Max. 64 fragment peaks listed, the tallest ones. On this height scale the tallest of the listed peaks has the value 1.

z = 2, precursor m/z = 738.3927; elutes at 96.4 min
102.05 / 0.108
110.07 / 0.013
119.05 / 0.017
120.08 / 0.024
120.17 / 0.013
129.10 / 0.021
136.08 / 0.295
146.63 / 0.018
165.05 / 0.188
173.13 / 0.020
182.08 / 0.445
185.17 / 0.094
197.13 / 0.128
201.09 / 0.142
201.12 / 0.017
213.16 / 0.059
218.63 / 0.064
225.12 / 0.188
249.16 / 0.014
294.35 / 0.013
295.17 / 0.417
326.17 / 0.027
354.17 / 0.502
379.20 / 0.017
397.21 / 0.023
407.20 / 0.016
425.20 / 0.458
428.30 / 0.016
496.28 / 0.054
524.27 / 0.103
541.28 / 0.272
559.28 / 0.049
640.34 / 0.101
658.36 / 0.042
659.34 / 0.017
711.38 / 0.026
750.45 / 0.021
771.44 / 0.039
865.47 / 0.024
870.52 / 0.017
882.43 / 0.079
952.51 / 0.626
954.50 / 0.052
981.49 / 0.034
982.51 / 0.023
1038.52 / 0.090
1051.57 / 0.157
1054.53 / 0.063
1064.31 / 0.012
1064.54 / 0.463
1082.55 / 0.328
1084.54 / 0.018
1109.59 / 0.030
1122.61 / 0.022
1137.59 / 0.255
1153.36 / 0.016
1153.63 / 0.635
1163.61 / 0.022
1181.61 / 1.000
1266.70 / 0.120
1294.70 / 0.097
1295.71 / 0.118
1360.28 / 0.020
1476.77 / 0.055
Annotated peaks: 1181.61 b11 | 1153.63 a11 | 952.51 y8 | 354.17 b3 | 1064.54 b10-H2O | 425.20 b4 | 182.08 y1 | 295.17 y2 | 1082.55 b10 | 136.08 imm Y | 225.12 b2 | 1051.57 y9 | 201.09 int EA | 197.13 a2 | 1266.70 a12 | 102.05 imm E | 524.27 b5 | 1294.70 b12 | 185.17 int VL-CO | 882.43 b8 | 213.16 int VL | 496.28 a5 | 981.49 b9 | 326.17 a3 | 865.47 y7 | 397.21 a4 | 1163.61 b11-H2O | 1122.61 y10 | 750.45 y6 | 173.13 int VT-CO | 201.12 int VT | 407.20 b4-H2O
Best hit: [Gln->pyro-Glu]-QLEAVSDRVTVLY
Probability: 0.99
Competing matches: none close
Precursor error: +2.8 ppm; Organism: Homo sapiens; Residues the ladder does not order: Q1-L2

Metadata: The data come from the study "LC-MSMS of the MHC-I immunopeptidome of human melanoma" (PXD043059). The sample is from Homo sapiens. Sample details: extract: MHC class I immunoprecipitated peptides. The peptides were measured without protease digestion. Acquisition instrument: orbitrap.